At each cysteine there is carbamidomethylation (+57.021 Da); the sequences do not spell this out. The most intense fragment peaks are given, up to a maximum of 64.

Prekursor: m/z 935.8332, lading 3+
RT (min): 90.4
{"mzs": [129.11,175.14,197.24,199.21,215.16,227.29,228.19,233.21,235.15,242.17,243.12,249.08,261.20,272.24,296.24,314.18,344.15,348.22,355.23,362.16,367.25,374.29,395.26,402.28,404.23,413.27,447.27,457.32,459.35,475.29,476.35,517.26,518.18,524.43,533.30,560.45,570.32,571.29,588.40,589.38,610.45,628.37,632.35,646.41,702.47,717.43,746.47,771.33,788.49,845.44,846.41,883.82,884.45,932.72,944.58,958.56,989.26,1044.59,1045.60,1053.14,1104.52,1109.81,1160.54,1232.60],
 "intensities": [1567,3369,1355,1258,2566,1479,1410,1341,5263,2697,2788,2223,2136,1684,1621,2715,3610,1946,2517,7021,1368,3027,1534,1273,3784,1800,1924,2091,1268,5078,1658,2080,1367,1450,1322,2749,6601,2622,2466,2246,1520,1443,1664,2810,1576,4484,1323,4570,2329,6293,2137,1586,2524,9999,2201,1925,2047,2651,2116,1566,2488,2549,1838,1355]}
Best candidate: LTM(+15.99)LLLQLPHIGQVQCGVW(+31.99)PAQVR (probable, 90%)
Mods: oxidation on M3 and dioxidation on W19; Neutral mass: 2804.478 Da; Stretches of unproven order: L1-T2, H10-V14, G17-V18, P20-A21, Q22-V23
Peaks accounted for:
y16^2: 932.72
b3: 362.16
y5: 570.32
b4: 475.29
b3-H2O: 344.15
y1: 175.14
y5 iso1: 571.29
b2: 215.16
y19^2 or b19-H2O^2: 1109.81
y9: 1104.52
b5: 588.40
y6: 788.49
y8: 944.58
b4-H2O: 457.32
y17^2: 989.26
a4: 447.27
b4 iso1: 476.35
y15^2: 883.82
y18^2: 1053.14
b2-H2O: 197.24
y10: 1232.60
y3: 402.28

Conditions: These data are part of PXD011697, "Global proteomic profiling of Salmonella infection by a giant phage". The digesting enzyme was trypsin. Source instrument: Orbitrap Fusion Lumos. Fragment masses are of low resolution, good to about 0.5 m/z.